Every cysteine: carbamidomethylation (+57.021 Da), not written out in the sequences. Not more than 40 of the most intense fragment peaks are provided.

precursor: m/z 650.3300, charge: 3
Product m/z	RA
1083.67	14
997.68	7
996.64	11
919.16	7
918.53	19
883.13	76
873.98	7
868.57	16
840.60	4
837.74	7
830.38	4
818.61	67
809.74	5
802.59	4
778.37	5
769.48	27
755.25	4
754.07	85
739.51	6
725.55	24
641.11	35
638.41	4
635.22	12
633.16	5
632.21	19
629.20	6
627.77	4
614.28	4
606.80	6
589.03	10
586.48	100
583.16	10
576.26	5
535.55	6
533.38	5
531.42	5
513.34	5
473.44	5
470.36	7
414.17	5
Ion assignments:
473.44 → y8^2+
586.48 → y10^2+ +PE
754.07 → y13^2+ +GYD
818.61 → y14^2+ +E
883.13 → y15^2+ +E
589.03 → y15^3+
918.53 → y16^2+ +A
778.37 → b7
583.16 → y15-18^3+
725.55 → y6 or y12^2+
Matches:
* IAEEGYDPEYGARPLIR (fairly confident)
Mods: none; Intensity explained: 61%; Cleavages seen: 6 of 16; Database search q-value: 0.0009; Source protein: ATP-dependent Clp protease ATP-binding subunit ClpC (clpC, Q99W78); Position in protein: 751-767; Organism: Staphylococcus aureus

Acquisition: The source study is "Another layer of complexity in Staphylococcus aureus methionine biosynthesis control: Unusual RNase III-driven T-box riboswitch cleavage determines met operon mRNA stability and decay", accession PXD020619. The sample comes from Staphylococcus aureus subsp. aureus str. Newman. Proteins were proteolysed with trypsin. The fragmentation method was CID. Expect fragment mass errors of up to 0.5 m/z.